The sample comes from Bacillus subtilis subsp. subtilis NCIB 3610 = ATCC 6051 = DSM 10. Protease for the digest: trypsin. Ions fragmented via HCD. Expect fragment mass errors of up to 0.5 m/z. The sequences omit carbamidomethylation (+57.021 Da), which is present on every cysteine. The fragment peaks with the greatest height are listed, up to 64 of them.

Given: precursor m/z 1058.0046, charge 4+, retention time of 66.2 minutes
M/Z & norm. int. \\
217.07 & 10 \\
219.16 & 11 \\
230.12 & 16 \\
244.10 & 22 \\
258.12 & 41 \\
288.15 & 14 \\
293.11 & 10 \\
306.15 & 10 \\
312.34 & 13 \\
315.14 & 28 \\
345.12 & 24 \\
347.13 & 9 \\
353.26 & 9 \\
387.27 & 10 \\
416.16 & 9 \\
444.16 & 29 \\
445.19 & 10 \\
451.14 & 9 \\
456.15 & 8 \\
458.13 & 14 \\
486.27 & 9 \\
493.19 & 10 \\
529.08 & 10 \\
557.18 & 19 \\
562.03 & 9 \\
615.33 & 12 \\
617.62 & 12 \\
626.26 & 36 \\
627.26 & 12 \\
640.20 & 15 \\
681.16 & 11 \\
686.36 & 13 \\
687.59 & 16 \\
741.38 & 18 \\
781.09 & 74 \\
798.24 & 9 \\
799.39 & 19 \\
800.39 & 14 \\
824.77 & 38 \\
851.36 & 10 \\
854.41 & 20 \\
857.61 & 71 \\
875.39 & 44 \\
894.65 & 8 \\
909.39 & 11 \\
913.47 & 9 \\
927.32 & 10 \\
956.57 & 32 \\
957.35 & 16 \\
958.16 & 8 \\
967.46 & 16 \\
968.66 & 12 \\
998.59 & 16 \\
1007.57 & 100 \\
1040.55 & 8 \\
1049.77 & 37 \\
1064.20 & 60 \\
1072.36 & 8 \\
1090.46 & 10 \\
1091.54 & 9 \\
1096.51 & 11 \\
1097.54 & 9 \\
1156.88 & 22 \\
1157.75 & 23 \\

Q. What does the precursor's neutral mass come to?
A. 4227.989 Da, the result of (m/z minus 1.00728) times 4.

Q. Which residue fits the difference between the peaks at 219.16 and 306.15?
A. Spacing 86.99 -> serine (S), residue mass 87.03.

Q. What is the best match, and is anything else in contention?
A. AFSYETVEYITDQLPCWLTYTSPETHEIIDSNLHR, 0.99

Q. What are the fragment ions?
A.
b2 219.16
b3-H2O 288.15
b3 306.15
b4-H2O 451.14
y5 626.26
y5 isotope 627.26
b6-H2O 681.16
y6 741.38
y13++ 781.09
b7 798.24
y20+++ or y14++ 824.77
y7 854.41
y15++ 875.39
b8-H2O 909.39
b8 927.32
y16++ 956.57
y8 967.46
b9-H2O 1072.36
b9 1090.46
b9 isotope 1091.54
y9 1096.51
y9 isotope 1097.54
y19++ 1156.88

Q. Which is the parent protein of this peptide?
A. tRNA uridine 5-carboxymethylaminomethyl modification enzyme MnmG (mnmG, P25812), residues 227 to 261.

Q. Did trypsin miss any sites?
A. There are none.

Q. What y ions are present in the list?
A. y5, y6, y7, y8, y9, y13, y15, y16 and y19.